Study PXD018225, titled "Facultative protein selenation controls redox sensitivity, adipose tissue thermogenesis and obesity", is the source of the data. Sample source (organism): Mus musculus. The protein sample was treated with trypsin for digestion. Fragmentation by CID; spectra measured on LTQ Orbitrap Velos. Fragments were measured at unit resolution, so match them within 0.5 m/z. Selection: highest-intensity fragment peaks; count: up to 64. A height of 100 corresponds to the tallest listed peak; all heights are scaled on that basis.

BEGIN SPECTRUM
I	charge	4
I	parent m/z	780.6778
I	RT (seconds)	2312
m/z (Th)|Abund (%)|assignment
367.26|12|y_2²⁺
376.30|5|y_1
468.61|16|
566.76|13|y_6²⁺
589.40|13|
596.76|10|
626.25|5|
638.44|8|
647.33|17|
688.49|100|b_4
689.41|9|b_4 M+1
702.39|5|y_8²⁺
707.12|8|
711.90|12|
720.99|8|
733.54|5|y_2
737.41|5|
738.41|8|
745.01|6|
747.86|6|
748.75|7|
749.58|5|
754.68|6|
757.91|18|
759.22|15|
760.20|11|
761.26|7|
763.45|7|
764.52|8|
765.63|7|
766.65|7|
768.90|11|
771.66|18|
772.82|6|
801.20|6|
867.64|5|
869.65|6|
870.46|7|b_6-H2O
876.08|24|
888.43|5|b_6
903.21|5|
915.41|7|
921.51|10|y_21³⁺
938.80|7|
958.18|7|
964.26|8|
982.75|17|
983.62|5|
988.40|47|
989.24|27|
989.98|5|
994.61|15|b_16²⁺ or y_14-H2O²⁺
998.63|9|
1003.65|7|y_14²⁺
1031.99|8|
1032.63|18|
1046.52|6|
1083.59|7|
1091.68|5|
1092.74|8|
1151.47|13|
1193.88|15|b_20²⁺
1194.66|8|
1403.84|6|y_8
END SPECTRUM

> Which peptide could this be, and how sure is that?
#1 (+229.16)-EQNSLSLLEASEADRDAVNDK(+229.16)K(+229.16) - 0.99

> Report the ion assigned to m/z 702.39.
m/z 702.39, ion y_8²⁺, the last 8 residues (RDAVNDKK), charge 2+.

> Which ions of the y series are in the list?
y1, y2, y6, y8, y14 and y21.

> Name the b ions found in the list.
b4, b6 and b20.